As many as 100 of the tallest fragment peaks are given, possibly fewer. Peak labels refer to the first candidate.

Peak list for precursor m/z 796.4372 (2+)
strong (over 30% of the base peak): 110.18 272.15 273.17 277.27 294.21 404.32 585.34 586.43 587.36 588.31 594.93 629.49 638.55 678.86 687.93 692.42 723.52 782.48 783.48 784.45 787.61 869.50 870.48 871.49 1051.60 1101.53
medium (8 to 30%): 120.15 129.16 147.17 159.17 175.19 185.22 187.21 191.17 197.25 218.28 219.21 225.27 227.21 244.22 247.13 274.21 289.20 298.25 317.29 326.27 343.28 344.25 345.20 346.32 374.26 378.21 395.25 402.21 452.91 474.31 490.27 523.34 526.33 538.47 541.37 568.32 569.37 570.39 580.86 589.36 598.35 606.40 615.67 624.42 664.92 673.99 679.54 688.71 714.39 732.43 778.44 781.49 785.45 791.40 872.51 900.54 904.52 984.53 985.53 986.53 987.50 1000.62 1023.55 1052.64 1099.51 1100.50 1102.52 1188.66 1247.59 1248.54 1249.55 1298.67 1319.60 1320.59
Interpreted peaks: y1 +K (147.17) | y2 +A (218.28) | y3 +V (317.29) | y4 +S (404.32) | y5 +H (541.37) | y8 +VLF (900.54) | y12 (1298.67) | b2 +HR (294.21) | b6 (692.42) | b7 +V (791.40) | b8 +L (904.52) | b9 +F (1051.60) | b10 +H (1188.66) | b10(2+) (594.93) | b11(2+) +S (638.55) | b12(2+) +V (687.93) | b13(2+) +A (723.52) | y1-H2O (129.16) | y5-H2O (523.34) | b2-NH3 (277.27) | b3-NH3 (374.26) | parent-H2O(2+) (787.61) | F immonium (120.15) | b9 iso1 (1052.64)
Candidate: HRPSVDVLFHSVAK
Probability correct: 98%
Lower-ranked matches: nothing close
Modified residues: none
Calculated mass: 1590.8631 Da
Share of listed intensity explained: 29%
Residues whose order the peaks leave open: H1-R2, P3-D6

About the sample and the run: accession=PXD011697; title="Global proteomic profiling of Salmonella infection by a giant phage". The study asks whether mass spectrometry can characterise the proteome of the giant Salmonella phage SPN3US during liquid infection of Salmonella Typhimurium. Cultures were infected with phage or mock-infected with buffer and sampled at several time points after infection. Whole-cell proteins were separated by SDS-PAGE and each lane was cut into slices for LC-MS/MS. Sample conditions: organism: Salmonella enterica serovar Typhimurium; material: cells; medium: M9CA medium with glucose. The proteins were cleaved with trypsin. Instrument of acquisition: Orbitrap Fusion Lumos. Fragment tolerance: 0.5 m/z.